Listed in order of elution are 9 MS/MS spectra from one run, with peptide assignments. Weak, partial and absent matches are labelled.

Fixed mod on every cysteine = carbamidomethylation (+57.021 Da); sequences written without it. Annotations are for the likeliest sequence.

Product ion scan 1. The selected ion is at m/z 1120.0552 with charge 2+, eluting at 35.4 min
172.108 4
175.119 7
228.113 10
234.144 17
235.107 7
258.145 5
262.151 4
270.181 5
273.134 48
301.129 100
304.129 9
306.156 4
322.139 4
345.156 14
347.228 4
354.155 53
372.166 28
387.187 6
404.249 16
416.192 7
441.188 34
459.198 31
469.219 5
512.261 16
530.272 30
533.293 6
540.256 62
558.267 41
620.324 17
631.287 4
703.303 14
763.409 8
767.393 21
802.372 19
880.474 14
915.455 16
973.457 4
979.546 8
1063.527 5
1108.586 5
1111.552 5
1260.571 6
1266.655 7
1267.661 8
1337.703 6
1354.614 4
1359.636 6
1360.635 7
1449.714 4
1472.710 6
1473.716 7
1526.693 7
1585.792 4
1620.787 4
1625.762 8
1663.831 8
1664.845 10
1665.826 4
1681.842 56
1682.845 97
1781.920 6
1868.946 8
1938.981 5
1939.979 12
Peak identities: 234.144 is y2 | 235.107 is int. YA | 258.145 is int. ASV | 273.134 is a2 | 301.129 is b2 | 304.129 is int. YAS-H2O | 322.139 is int. YAS | 345.156 is int. PGW[+3.9949] | 347.228 is y3 | 354.155 is b3-H2O | 372.166 is b3 | 387.187 is int. SAEV | 404.249 is y4 | 416.192 is int. PGW[+3.9949]A | 441.188 is b4-H2O | 459.198 is b4 | 530.272 is a5 | 533.293 is y5 | 540.256 is b5-H2O | 558.267 is b5 | 620.324 is y6 | 767.393 is y7 | 880.474 is y8 | 973.457 is b9 | 979.546 is y9 | 1108.586 is y10 | 1260.571 is b12 | 1266.655 is y12 | 1267.661 is y12 M+1 | 1337.703 is y13 | 1359.636 is b13 | 1360.635 is b13 M+1 | 1472.710 is b14 | 1473.716 is b14 M+1 | 1663.831 is y16-H2O | 1664.845 is y16-H2O M+1 | 1681.842 is y16 | 1682.845 is y16 M+1 | 1938.981 is y19
Peptide: HYASVPGW[+3.9949]ASAEVIFSEGLSK (85%) or another sequence or form (15%)

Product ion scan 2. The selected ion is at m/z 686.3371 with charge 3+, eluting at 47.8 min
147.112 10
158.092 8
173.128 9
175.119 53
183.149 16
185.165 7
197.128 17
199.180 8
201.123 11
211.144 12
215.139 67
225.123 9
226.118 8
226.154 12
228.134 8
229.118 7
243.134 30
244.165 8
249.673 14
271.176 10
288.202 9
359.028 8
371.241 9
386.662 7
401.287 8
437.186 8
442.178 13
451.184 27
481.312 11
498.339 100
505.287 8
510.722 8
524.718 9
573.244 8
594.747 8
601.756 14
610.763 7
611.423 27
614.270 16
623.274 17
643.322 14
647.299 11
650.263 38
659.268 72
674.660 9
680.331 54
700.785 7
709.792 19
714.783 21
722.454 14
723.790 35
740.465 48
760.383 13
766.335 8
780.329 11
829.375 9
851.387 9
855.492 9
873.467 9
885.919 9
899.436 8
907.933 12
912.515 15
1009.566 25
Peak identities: 158.092 is y1-NH3 | 175.119 is y1 | 183.149 is int. IP-CO | 211.144 is int. IP | 215.139 is a2 | 225.123 is b2-H2O | 228.134 is int. LN | 243.134 is b2 | 249.673 is y4^2 | 271.176 is y2-NH3 | 288.202 is y2 | 401.287 is y3 | 481.312 is y4-NH3 | 498.339 is y4 | 505.287 is y9^2 | 611.423 is y5 | 643.322 is y16^3 | 680.331 is prec-H2O^3 | 722.454 is y6-H2O | 740.465 is y6 | 855.492 is y7 | 907.933 is y15^2 | 912.515 is y8 | 1009.566 is y9
Peptide: ELLNTYEFPGDEIPIIR with a potassium ion in place of a proton (+37.956 Da) (unlocalised) (90%)

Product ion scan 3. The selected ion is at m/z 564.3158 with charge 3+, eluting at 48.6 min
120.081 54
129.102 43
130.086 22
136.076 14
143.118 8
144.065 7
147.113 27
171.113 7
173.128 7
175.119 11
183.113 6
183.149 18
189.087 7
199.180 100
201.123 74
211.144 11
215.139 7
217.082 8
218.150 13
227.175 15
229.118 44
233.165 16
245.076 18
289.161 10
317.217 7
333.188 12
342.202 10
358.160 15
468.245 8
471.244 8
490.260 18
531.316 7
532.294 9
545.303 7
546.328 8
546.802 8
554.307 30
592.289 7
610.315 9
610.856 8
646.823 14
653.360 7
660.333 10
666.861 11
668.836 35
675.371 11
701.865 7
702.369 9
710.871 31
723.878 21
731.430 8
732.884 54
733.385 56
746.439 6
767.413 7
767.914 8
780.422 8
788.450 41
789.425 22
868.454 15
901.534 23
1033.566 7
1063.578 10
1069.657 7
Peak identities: none made
Peptide: unassigned

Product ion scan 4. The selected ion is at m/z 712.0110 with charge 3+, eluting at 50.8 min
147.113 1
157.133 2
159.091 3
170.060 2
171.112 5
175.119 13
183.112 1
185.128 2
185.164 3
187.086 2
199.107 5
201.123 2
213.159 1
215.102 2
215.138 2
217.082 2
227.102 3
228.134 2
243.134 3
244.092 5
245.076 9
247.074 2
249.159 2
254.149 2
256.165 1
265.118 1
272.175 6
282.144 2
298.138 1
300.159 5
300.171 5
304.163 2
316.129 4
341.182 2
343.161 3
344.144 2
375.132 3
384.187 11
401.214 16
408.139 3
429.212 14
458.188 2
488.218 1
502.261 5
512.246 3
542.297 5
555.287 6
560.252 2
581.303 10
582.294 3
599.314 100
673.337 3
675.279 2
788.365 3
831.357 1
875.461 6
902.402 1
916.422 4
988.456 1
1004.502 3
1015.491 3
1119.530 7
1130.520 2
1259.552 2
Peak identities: 159.091 is Imm-W | 171.112 is int. PT-CO | 175.119 is y1 | 199.107 is int. PT | 215.102 is int. VD | 215.138 is int. EL-CO | 227.102 is int. PE | 228.134 is int. QV | 243.134 is int. EL | 272.175 is a2 | 300.159 is y5^2 | 300.171 is b2 | 304.163 is y2 | 316.129 is int. WE | 343.161 is int. QVD | 384.187 is y3-NH3 | 401.214 is y3 | 429.212 is b3 | 458.188 is int. QVDN[+0.9840] | 488.218 is int. MEQV | 502.261 is y4 | 542.297 is b4 | 560.252 is int. WELM | 581.303 is y5-H2O | 599.314 is y5 | 673.337 is b5 | 875.461 is y7 | 1259.552 is b10
Peptide: IWELMEQVDN[+0.9840]YIPTPER (65%) or IWELMEQ[+0.9840]VDNYIPTPER (20%) or another sequence or form (15%)

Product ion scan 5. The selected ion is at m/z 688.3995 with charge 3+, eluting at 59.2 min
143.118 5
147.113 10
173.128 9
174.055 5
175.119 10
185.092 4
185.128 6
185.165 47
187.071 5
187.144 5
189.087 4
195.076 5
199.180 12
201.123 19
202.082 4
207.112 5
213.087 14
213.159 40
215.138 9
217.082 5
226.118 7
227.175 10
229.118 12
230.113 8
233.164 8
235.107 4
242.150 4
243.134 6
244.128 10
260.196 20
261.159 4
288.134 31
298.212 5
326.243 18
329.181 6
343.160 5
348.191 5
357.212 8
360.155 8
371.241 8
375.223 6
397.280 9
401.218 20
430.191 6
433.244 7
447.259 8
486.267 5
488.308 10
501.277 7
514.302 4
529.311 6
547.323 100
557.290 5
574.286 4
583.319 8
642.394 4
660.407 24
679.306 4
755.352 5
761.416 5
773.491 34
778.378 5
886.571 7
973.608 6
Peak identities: 147.113 is y1 | 173.128 is int. SI-CO | 185.128 is int. LA | 185.165 is a2 | 189.087 is int. TS | 199.180 is int. IL-CO | 201.123 is int. SI | 202.082 is int. SGG | 207.112 is int. AY-CO | 213.159 is b2 | 217.082 is int. DT | 227.175 is int. IL | 229.118 is int. LD | 235.107 is int. AY | 260.196 is y2 | 288.134 is int. PW[+3.9949] | 298.212 is int. ILA | 326.243 is b3 | 343.160 is int. GGLD | 348.191 is int. LAY | 397.280 is b4 | 401.218 is int. IPW[+3.9949] | 433.244 is y3-NH3 | 514.302 is int. IIPW[+3.9949] | 529.311 is y4-H2O | 547.323 is y4 | 660.407 is y5 | 761.416 is b8 | 773.491 is y6 | 886.571 is y7 | 973.608 is y8
Peptide: VILAYSGGLDTSIIIPW[+3.9949]LK (90%)

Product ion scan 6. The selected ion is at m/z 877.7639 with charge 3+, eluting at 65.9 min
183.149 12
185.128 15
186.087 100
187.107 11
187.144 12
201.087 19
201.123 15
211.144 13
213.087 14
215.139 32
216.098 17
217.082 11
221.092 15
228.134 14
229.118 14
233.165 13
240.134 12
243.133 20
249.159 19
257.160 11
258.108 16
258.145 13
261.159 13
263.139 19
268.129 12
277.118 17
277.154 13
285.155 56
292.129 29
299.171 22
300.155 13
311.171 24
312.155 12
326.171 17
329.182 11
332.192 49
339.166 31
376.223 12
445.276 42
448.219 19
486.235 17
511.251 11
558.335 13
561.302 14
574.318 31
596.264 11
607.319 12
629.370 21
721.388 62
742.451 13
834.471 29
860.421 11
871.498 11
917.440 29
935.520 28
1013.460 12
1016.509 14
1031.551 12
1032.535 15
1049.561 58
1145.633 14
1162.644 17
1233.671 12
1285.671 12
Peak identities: 185.128 is int. IA | 186.087 is b2 | 187.144 is int. TL-CO | 201.087 is int. AE | 215.139 is int. TL | 216.098 is int. NT | 217.082 is int. SE | 221.092 is int. GY | 228.134 is int. QV | 233.165 is int. LF-CO | 243.133 is int. EL | 249.159 is int. YI-CO | 257.160 is a3 | 258.108 is int. AEG | 258.145 is y2-NH3 | 261.159 is int. LF | 263.139 is int. VY | 268.129 is b3-NH3 | 277.118 is int. FE | 277.154 is int. YI | 285.155 is b3 | 292.129 is int. GYA | 299.171 is int. AIN | 300.155 is int. ELG | 311.171 is int. INT-H2O | 329.182 is int. INT | 332.192 is y3 | 376.223 is int. VYI | 445.276 is y4 | 448.219 is b4 | 561.302 is b5 | 574.318 is y5 | 721.388 is y6 | 834.471 is y7 | 935.520 is y8 | 1031.551 is y9-H2O | 1032.535 is y9-NH3 | 1049.561 is y9 | 1162.644 is y10 | 1233.671 is y11
Peptide: GQVYIAEGYASEEAINTLFELGQK isolated at M+1 (30%) or another sequence or form (70%)

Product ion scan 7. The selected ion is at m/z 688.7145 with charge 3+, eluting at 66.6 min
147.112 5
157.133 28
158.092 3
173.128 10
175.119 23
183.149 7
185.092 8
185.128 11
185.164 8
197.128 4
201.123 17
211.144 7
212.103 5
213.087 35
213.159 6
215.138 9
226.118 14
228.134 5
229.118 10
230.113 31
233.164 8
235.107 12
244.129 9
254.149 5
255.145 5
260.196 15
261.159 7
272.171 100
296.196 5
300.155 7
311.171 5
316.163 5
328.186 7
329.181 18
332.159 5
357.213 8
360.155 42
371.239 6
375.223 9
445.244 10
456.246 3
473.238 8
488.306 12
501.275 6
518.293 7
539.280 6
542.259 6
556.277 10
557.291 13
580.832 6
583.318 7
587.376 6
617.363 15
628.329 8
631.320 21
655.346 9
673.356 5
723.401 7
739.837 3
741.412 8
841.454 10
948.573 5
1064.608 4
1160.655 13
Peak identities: 212.103 is b2-H2O | 213.087 is b2-NH3 | 230.113 is b2 | 260.196 is y2 | 300.155 is int. DIA | 311.171 is b3-H2O | 328.186 is int. VLD | 329.181 is b3 | 332.159 is int. AYP | 357.213 is y3-H2O | 360.155 is int. PDF | 375.223 is y3 | 445.244 is int. IAYP | 456.246 is int. QVLD | 473.238 is int. PDFI | 488.306 is y4 | 539.280 is b5-H2O | 557.291 is b5 | 580.832 is y10^2 | 587.376 is y5 | 673.356 is int. PDFITV | 723.401 is b7-H2O | 741.412 is b7 | 948.573 is y8 | 1160.655 is y10
Peptide: TQVLDIAYPDFITVLN[+0.9840]KL (99%)

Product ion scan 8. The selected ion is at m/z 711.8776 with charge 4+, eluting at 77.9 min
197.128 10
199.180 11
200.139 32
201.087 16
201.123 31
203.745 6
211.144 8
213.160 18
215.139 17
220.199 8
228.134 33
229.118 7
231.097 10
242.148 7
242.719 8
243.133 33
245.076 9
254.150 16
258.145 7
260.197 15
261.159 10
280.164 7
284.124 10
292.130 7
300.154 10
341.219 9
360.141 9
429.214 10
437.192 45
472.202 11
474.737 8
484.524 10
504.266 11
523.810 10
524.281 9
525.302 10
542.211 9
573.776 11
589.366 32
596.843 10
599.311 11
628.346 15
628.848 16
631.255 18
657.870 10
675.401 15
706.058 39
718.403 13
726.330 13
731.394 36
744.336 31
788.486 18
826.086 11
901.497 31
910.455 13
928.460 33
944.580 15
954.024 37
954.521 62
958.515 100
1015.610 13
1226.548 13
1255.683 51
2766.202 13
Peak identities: 201.087 is b2 | 228.134 is int. LGG | 258.145 is int. SLG | 260.197 is y2 | 284.124 is b3-H2O | 341.219 is int. INL | 360.141 is int. ETE | 472.202 is int. NLED | 504.266 is y4 | 525.302 is int. PSLGGI | 542.211 is b5-H2O | 628.346 is y12^2 | 628.848 is y12^2 M+1 | 631.255 is b6 | 726.330 is b7-H2O | 731.394 is y6 | 744.336 is b7 | 901.497 is y8 | 910.455 is b9-H2O | 928.460 is b9 | 958.515 is y9 | 1255.683 is y12
Peptide: AETEEAILAFLSAIEPSLGGINLEDIK isolated at M+1 (90%)

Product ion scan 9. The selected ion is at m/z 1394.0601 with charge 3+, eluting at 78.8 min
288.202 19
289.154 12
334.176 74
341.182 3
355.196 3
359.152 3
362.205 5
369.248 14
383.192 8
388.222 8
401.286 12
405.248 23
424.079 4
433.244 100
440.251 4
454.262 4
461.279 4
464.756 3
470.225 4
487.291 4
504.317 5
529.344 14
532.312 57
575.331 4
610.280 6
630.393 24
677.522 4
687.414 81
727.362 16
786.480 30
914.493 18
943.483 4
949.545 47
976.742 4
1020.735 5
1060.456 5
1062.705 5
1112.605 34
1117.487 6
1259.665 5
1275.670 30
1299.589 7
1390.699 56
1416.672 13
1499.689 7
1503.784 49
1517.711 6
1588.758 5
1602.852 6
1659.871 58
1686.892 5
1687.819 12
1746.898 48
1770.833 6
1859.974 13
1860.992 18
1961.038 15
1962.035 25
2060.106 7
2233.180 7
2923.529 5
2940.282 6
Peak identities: 288.202 is y2 | 334.176 is b3 | 362.205 is int. YVV | 383.192 is int. VPAD | 401.286 is y3 | 405.248 is a4 | 433.244 is b4 | 470.225 is int. PADVS | 504.317 is a5 | 529.344 is y4 | 532.312 is b5 | 630.393 is y5 | 687.414 is y6 | 786.480 is y7 | 914.493 is b9 | 949.545 is y8 | 1112.605 is y9 | 1275.670 is y10 | 1390.699 is y11 | 1503.784 is y12 | 1602.852 is y13 | 1659.871 is y14 | 1746.898 is y15 | 1859.974 is y16 | 1860.992 is y16 M+1 | 1961.038 is y17 | 1962.035 is y17 M+1 | 2060.106 is y18
Peptide: VAYVVPADVSSAVADM[+15.9949]GSLVTAVTLSGVLDYYYVGTQIIR isolated at M+1 (99%)

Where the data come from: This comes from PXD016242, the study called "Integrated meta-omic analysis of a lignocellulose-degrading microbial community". Experimental condition: organism: SEM1b microbial consortium (Ruminiclostridium thermocellum, Coprothermobacter proteolyticus, Methanothermobacter thermautotrophicus and others); material: cells from culture; medium: spruce cellulose medium; time: 18 h. Digestion protease: trypsin. Spectra were recorded on Q Exactive using HCD fragmentation.